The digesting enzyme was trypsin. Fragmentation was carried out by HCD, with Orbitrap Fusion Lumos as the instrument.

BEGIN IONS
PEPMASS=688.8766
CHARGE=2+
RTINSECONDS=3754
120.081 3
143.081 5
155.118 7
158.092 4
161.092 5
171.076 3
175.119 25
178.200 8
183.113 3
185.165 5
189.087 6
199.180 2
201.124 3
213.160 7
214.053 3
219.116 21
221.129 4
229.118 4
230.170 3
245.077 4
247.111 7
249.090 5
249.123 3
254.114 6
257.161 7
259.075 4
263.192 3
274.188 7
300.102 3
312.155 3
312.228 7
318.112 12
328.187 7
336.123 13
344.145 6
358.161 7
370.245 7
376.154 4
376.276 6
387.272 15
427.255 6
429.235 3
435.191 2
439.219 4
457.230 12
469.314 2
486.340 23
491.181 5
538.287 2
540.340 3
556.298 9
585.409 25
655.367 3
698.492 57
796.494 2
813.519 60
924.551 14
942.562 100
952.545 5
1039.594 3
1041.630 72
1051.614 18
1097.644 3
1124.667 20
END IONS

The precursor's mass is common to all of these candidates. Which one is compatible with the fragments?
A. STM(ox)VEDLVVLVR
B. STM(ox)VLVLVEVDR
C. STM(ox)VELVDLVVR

A: STM(ox)VEDLVVLVR. How many b and y ions match? 12 for A, 6 for B and 9 for C.

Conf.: almost certain, 99%
Fragment ions: 158.092: y1-NH3, 161.092: a2, 171.076: b2-H2O, 175.119: y1, 185.165: internal-LV-CO, 189.087: b2, 201.124: internal-VE-CO, 213.160: internal-LV, 219.116: internal-M(ox)V-CO, 229.118: internal-VE, 245.077: internal-ED, 247.111: internal-M(ox)V, 249.090: internal-TM(ox), 257.161: y2-NH3, 274.188: y2, 312.228: internal-LVV, 318.112: b3-H2O, 328.187: internal-DLV, 336.123: b3, 344.145: internal-VED, 358.161: internal-EDL, 370.245: y3-NH3, 376.154: internal-M(ox)VE, 387.272: y3, 427.255: internal-DLVV, 435.191: b4, 457.230: internal-VEDL, 469.314: y4-NH3, 486.340: y4, 491.181: internal-M(ox)VED, 585.409: y5, 698.492: y6, 796.494: y7-NH3, 813.519: y7, 924.551: y8-H2O, 942.562: y8, 1041.630: y9, 1124.667: y10-CH4SO